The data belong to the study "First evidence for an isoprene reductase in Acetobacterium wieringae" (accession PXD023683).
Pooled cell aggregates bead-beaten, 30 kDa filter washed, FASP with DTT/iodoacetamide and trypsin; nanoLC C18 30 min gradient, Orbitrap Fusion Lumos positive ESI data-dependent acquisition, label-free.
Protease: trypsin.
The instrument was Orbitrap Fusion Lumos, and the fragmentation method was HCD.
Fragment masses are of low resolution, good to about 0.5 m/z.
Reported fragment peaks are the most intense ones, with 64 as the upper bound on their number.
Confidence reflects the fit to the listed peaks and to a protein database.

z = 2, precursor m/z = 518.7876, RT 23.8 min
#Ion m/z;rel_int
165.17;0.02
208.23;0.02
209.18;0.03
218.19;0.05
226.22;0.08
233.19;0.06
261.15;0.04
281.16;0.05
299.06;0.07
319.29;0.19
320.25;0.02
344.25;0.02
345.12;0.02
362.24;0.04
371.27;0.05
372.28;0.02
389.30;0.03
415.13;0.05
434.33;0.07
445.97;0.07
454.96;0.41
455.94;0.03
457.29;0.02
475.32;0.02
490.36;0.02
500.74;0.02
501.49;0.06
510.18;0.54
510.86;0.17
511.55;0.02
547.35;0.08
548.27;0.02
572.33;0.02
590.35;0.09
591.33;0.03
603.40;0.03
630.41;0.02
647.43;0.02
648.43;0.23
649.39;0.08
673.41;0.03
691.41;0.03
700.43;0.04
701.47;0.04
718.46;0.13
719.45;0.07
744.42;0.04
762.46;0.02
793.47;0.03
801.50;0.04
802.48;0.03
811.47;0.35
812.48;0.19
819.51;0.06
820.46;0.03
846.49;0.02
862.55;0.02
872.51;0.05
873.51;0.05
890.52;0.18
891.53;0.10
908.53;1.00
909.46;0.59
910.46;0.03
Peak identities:
y2+ 218.19
y3+ 319.29
y4+ 434.33
y5+ 547.35
y6+ 648.43
y7+ 811.47
y8+ 908.53
y8++ 454.96
b2+ 226.22
b3+ 389.30
b4+ 490.36
b5+ 603.40
b6+ 718.46
b7+ 819.51
b8+ 890.52
y6-H2O+ 630.41
y7-H2O+ 793.47
b2-H2O+ 208.23
b2-NH3+ 209.18
b3-H2O+ 371.27
b6-H2O+ 700.43
b6-NH3+ 701.47
b7-H2O+ 801.50
b8-H2O+ 872.51
p-H2O++ 510.18
y5+ isotope 548.27
y6+ isotope 649.39
b6+ isotope 719.45
y7+ isotope 812.48
b7+ isotope 820.46
y8+ isotope 909.46
Suggested sequence: KPYTIDTAK
How sure: 0.99
Modifications: none | Theoretical neutral mass: 1035.5601 Da | Precursor error: +0.6 ppm | Matched intensity: 78% | Backbone bonds with an ion: 8 of 8 | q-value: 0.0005 | Order taken from the database: none